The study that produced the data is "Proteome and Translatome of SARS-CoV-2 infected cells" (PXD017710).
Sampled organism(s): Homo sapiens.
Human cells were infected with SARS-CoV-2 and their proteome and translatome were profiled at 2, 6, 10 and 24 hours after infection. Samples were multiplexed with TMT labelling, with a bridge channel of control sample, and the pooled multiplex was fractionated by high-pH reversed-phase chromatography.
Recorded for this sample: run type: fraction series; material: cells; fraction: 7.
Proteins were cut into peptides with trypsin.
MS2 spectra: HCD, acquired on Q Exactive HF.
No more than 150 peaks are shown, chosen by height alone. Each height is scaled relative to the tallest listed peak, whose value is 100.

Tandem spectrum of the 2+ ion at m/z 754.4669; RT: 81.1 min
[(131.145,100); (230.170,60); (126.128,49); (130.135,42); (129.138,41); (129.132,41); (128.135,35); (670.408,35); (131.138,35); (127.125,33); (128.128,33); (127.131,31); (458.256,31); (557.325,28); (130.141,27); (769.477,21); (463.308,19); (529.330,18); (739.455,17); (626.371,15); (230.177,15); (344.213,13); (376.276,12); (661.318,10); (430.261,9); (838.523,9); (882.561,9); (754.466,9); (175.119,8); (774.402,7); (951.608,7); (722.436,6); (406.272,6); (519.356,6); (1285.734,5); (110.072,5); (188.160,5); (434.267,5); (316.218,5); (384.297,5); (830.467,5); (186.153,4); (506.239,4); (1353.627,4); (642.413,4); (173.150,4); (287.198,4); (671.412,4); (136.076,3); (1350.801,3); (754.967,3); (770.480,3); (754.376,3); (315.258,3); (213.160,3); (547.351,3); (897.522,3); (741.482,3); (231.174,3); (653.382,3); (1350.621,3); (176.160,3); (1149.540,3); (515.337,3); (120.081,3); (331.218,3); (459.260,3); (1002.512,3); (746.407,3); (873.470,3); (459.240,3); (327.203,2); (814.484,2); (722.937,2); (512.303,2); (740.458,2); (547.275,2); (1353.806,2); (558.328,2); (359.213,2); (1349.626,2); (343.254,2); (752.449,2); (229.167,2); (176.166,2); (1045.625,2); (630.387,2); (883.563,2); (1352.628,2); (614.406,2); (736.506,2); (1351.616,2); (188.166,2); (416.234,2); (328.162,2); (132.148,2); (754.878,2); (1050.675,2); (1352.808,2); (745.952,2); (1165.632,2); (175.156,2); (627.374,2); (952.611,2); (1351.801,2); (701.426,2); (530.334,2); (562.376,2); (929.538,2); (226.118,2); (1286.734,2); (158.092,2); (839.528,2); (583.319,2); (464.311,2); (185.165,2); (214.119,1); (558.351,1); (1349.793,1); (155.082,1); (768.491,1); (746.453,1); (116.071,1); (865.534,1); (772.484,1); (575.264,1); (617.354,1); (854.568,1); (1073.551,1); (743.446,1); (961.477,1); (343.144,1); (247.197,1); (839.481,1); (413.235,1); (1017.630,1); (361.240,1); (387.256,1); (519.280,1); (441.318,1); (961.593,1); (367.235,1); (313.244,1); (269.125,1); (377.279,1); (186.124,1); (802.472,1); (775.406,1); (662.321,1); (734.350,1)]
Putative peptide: [TMT6plex]-NNVLVLYSK[TMT6plex]
Confidence: firm, 99%
Also possible: none found
Mods: a TMT 6/10/11-plex tag on the N-terminus and a TMT 6/10/11-plex tag on K9; Explained intensity: 78%; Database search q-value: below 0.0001; Source protein: Protein disulfide-isomerase A5 (PDIA5, Q14554); Position in protein: 47-55; Stretches of unproven order: none
Ions assigned: 126.128 = tag reporter, 127.125 = tag reporter, 127.131 = tag reporter, 128.128 = tag reporter, 128.135 = tag reporter, 129.132 = tag reporter, 129.138 = tag reporter, 130.135 = tag reporter, 130.141 = tag reporter, 131.138 = tag reporter, 131.145 = tag reporter, 132.148 = tag reporter M+1, 136.076 = immonium Y, 185.165 = VL-CO internal, 186.124 = NV-CO internal, 213.160 = VL internal, 214.119 = NV internal, 230.170 = whole tag, 231.174 = whole tag M+1, 316.218 = a1, 327.203 = NVL internal, 344.213 = b1, 376.276 = y1, 377.279 = y1 M+1, 430.261 = a2, 458.256 = b2, 459.260 = b2 M+1, 463.308 = y2, 464.311 = y2 M+1, 529.330 = a3, 530.334 = a3 M+1, 557.325 = b3, 558.328 = b3 M+1, 626.371 = y3, 627.374 = y3 M+1, 642.413 = a4, 653.382 = b4-NH3, 670.408 = b4, 671.412 = b4 M+1, 739.455 = y4, 740.458 = y4 M+1, 741.482 = a5, 745.952 = p-NH3++, 746.453 = p-NH3++ M+1, 752.449 = b5-NH3, 754.466 = p++, 754.967 = p++ M+1, 769.477 = b5, 770.480 = b5 M+1, 838.523 = y5, 839.528 = y5 M+1, 854.568 = a6, 865.534 = b6-NH3, 882.561 = b6, 883.563 = b6 M+1, 951.608 = y6, 952.611 = y6 M+1, 1017.630 = a7, 1045.625 = b7, 1050.675 = y7
Another precursor seems to contribute: [TMT6plex]-EGMNIVEAMER [z=2] - 175.119 = y1, 416.234 = b2, 506.239 = y4, 547.275 = b3, 661.318 = b4, 734.350 = y6, 774.402 = b5, 873.470 = b6, 961.477 = y8, 1002.512 = b7, 1073.551 = b8, 1149.540 = y10